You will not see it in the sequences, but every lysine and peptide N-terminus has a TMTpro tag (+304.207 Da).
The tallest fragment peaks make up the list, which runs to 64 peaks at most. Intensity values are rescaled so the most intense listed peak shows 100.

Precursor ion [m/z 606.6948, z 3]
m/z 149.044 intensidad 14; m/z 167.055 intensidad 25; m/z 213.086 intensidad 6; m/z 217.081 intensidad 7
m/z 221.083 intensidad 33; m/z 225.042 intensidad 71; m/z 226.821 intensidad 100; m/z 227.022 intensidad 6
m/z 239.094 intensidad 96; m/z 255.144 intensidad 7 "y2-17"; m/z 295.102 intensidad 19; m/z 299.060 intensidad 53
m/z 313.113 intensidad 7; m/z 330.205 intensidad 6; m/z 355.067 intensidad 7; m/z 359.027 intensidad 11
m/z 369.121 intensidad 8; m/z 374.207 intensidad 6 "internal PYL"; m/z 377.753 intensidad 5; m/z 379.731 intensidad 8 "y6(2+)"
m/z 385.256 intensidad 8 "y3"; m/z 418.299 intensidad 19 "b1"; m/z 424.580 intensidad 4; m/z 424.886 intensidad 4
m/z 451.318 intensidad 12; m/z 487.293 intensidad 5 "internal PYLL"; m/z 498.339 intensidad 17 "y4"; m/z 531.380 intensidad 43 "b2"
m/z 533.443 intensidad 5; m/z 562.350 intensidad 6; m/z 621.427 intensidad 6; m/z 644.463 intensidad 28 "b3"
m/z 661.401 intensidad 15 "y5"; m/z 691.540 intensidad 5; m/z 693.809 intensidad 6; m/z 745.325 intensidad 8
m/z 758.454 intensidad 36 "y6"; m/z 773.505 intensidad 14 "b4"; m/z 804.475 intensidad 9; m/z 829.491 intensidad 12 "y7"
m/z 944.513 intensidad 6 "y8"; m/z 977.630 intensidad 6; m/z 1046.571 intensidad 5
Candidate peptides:
#1 LLIETDAPYLLPR 99%
Modifications: only the fixed ones
Formula: C79[13C]7H141N17[15N]2O23
Theoretical neutral mass: 1817.0623 Da
Mass error: +0.1 ppm
Share of listed intensity explained: 29%
Backbone bonds with an ion: 10 of 12
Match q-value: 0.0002
Precursor neutral mass: 1817.063 Da
Residues the ladder does not order: L11-R13

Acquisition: For digestion, trypsin was used. Acquisition was done on Orbitrap Fusion Lumos.